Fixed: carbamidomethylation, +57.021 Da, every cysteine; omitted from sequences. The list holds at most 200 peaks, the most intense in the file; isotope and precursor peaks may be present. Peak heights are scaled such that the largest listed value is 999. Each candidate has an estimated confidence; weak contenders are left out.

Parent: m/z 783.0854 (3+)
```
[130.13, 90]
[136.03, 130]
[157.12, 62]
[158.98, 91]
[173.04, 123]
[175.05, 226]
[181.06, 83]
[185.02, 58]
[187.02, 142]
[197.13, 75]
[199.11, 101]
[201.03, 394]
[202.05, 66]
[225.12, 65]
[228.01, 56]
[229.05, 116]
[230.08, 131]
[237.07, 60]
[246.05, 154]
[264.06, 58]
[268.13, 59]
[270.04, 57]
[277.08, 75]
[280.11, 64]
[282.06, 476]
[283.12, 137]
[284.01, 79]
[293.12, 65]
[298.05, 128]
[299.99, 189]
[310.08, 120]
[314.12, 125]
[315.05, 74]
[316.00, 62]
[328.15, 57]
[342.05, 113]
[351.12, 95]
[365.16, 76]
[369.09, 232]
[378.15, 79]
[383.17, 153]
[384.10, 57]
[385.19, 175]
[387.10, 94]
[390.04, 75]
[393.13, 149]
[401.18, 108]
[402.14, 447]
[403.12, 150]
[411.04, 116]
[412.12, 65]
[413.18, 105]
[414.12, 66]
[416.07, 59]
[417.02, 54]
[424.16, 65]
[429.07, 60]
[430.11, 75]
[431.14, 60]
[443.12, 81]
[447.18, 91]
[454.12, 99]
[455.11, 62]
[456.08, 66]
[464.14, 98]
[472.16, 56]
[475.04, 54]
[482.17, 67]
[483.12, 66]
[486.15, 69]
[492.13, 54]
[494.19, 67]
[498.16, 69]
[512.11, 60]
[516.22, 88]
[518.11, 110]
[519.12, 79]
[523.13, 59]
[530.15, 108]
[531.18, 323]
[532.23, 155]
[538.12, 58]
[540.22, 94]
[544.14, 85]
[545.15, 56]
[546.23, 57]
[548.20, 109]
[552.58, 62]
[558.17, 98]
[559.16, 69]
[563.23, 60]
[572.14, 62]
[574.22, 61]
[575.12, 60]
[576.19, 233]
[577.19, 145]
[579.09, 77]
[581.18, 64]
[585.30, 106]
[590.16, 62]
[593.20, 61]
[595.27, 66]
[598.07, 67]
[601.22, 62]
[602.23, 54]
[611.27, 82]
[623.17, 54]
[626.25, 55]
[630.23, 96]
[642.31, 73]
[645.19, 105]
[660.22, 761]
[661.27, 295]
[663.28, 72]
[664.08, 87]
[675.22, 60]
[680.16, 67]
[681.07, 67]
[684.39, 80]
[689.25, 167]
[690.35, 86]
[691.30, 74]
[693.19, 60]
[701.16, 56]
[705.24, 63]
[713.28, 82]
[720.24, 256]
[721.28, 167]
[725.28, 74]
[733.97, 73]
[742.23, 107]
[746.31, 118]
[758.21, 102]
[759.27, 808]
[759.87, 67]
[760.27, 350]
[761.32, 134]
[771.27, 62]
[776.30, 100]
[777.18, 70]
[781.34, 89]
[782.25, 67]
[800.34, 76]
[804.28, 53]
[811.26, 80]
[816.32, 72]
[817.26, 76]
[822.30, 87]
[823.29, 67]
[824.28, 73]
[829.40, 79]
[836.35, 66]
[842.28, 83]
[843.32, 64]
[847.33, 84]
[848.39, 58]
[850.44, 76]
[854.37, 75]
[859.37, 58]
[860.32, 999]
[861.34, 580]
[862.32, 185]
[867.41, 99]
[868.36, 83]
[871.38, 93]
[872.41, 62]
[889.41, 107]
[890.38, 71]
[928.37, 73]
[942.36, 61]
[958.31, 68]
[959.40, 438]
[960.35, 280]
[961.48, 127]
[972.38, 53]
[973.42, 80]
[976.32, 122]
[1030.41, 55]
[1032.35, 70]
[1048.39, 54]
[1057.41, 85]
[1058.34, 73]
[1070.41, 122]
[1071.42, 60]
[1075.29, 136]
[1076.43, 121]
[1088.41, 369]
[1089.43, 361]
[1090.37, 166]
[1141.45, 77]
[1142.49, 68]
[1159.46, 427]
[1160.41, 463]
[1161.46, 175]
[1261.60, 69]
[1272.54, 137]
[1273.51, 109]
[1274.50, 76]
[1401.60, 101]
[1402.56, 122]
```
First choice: VSILSPTTFEIAEVTVEEGVAR [0.99]
Molecular formula: C104H171N25O36 | Calculated monoisotopic mass: 2346.2319 Da | Matched intensity: 36% | From protein: Cell wall hydrolase/autolysin (Tery_4034, Q10XH3) | Organism: Trichodesmium erythraeum | Observed mass: 2346.234 Da | Order not fixed by the main ion series: V1-S2, S5-F9
Annotation: 860.32 [y8+], 759.27 [y7+], 660.22 [y6+], 861.34 [y8+ isotope], 282.06 [b3-H2O+], 402.14 [y4+], 959.40 [y9+], 1159.46 [y11+], 1088.41 [y10+], 531.18 [y5+], 661.27 [y6+ isotope], 960.35 [y9+ isotope], 175.05 [y1+], 299.99 [b3+], 385.19 [a4+ or y4-NH3+], 246.05 [y2+], 403.12 [y4+ isotope], 187.02 [b2+], 1272.54 [y12+], 173.04 [y3++], 1070.41 [y10-H2O+], 229.05 [y2-NH3+], 1273.51 [y12+ isotope], 742.23 [y7-NH3+], 413.18 [b4+], 1401.60 [y13+], 630.23 [b12++], 158.98 [a2+], 1057.41 [b10-H2O+], 842.28 [y8-H2O+], 928.37 [b9-H2O+], 482.17 [b5-H2O+]

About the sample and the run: Source organism: Trichodesmium erythraeum IMS101. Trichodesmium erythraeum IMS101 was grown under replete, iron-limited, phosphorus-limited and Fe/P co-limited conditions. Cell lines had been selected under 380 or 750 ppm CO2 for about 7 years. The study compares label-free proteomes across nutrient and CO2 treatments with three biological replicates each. Sample conditions: strain: IMS101. For digestion, trypsin was used. Spectra were acquired on Orbitrap Fusion. Low-resolution MS/MS; allow 0.5 m/z on fragment masses.